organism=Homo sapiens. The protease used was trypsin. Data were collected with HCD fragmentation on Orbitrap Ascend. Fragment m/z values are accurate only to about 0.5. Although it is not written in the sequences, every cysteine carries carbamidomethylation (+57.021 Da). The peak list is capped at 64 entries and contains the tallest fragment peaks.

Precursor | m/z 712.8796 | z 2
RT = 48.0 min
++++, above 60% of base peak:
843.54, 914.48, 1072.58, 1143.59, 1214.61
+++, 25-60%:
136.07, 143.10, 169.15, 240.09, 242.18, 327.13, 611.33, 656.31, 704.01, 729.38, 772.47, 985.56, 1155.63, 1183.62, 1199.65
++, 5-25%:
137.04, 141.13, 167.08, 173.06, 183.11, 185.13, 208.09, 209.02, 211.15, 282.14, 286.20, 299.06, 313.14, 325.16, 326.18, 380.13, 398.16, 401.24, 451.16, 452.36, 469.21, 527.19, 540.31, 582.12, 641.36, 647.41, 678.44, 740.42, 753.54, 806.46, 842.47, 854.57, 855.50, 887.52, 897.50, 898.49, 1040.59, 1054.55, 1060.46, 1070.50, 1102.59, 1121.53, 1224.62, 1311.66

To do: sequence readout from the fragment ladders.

The precursor, m/z 712.8796 with charge state 2+, has neutral mass 1423.745 Da.

From the C-terminus, the y series, with water plus one proton (19.018) as its origin:
y? 185.13: +166.11 = a gap (residues unknown)
y? 641.36: +456.23 = a gap (residues unknown)
y? 772.47: +131.11 = M
y? 843.54: +71.07 = A
y? 914.48: +70.94 = A
y? 985.56: +71.08 = A
y? 1072.58: +87.02 = S
y? 1143.59: +71.01 = A
y? 1214.61: +71.02 = A
y? 1311.66: +97.05 = P
Delta (MH+ - last y): 113.09 = L/I

The b ions, taken from the N-terminus, build up from a proton (1.007):
b2 211.15: +210.14 = tentatively L/I + P, order unknown
b3 282.14: +70.99 = A
b? 898.49: +616.35 = a gap (residues unknown)

b 898.49 plus y 641.36 differs from the neutral mass plus two protons by 114.09 = N
b 898.49 plus y 185.13 differs from the neutral mass plus two protons by 342.14 = tentatively R + W, order unknown

Reading, N- to C-terminus: LPAASAAAMN[342.14][166.11] (unresolved stretches are given as masses). L stands for leucine or isoleucine, which have the same mass.

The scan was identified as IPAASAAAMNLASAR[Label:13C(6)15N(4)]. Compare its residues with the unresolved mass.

LASA weighs 342.190, for the gap of 342.14.
R[Label:13C(6)15N(4)] weighs 166.109, for the gap of 166.11.
Calculated mass 1423.748 Da; observed 1423.745 Da.

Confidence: 99%
Marked peaks: 185.13 y1 | 641.36 y6 | 772.47 y7 | 843.54 y8 | 914.48 y9 | 985.56 y10 | 1072.58 y11 | 1143.59 y12 | 1214.61 y13 | 1311.66 y14 | 656.31 y14²⁺ | 211.15 b2 | 282.14 b3 | 898.49 b10 | 167.08 y1-H2O | 326.18 y3-NH3 | 897.50 y9-NH3 | 1054.55 y11-H2O | 183.11 a2 | 325.16 a4 or y3-H2O | 704.01 precursor-H2O²⁺